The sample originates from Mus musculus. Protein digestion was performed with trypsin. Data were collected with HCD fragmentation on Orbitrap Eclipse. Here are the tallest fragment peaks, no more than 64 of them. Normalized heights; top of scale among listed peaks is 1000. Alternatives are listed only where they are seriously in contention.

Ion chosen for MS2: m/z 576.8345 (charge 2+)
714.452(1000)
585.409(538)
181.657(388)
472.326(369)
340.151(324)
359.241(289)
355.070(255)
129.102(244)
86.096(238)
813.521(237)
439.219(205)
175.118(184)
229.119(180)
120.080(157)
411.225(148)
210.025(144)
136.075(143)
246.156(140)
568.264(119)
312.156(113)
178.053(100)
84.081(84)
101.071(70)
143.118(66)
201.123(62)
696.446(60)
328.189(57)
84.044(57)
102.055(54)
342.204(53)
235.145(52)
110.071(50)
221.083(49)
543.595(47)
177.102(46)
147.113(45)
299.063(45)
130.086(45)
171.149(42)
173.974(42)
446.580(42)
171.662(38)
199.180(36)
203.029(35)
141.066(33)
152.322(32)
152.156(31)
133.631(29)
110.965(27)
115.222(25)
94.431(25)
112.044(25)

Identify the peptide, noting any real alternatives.
[Gln->pyro-Glu]-QEVVELLLAR
Match probability: 0.99
Also possible: none in contention

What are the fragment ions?
84.04,a1
86.10,immonium L/I
101.07,immonium Q
102.06,immonium E
175.12,y1
201.12,internal-EV-CO
229.12,internal-EV
246.16,y2
312.16,a3
328.19,internal-EVV
340.15,b3
342.20,internal-VEL
359.24,y3
411.23,a4
439.22,b4
472.33,y4
568.26,b5
585.41,y5
696.45,y6-H2O
714.45,y6
813.52,y7

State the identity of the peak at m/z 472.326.
The m/z 472.326 peak is y4, meaning the last 4 residues (LLAR), charge 1+.

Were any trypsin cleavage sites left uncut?
No.

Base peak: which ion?
m/z 714.452 is identified as y6, representing the last 6 residues (ELLLAR), charge 1+.